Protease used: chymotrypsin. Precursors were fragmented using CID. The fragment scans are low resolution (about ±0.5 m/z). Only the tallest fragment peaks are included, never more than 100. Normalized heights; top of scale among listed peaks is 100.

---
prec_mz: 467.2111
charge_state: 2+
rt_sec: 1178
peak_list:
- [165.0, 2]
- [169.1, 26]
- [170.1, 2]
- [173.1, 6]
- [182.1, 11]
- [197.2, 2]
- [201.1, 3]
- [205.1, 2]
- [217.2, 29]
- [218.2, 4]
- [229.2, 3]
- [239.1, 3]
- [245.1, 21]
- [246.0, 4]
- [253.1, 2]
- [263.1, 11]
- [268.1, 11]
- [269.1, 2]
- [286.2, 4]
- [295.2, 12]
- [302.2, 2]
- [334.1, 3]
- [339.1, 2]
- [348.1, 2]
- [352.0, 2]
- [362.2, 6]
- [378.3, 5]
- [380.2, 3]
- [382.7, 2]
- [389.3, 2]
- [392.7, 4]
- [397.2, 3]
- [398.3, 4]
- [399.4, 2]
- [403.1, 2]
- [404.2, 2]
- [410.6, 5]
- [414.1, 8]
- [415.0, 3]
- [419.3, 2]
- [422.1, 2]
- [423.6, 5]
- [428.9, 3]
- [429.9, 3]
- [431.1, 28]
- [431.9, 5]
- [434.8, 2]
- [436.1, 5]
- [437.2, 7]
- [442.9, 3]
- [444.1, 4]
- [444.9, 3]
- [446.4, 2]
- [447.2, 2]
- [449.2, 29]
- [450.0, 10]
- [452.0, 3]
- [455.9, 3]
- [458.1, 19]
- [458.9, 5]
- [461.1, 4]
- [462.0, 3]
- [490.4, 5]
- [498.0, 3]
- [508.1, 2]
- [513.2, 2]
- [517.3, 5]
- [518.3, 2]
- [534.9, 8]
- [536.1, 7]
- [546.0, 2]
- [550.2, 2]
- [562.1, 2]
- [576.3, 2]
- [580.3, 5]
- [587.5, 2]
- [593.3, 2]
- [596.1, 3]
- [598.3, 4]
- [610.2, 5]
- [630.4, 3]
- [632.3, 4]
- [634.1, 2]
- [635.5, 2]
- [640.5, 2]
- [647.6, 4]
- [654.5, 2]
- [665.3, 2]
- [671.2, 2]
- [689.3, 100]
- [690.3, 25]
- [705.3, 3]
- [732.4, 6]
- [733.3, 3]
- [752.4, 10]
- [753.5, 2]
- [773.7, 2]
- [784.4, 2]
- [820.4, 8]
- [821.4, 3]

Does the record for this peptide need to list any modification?
No.

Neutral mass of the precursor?
It comes to 932.408 Da, via (m/z − 1.00728) × 2.

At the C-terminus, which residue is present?
The residue is tyrosine (Y).

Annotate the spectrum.
y1 +Y (182.1) | y4^2 +HES (268.1) | y5 +P (632.3) | y6 +G (689.3) | y7 +M (820.4) | b2 +LM (245.1) | b3 +G (302.2) | b7 (752.4) | a2 (217.2) | p-H2O^2 (458.1) | y6 isotope (690.3) | b7 isotope (753.5) | y7 isotope (821.4)

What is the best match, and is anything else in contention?
LMGPHESY
Reliability: 0.99
Runners-up: none in contention

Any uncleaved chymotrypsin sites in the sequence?
1 missed, following L1.

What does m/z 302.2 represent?
m/z 302.2, ion b3, the first 3 residues (LMG), charge 1+.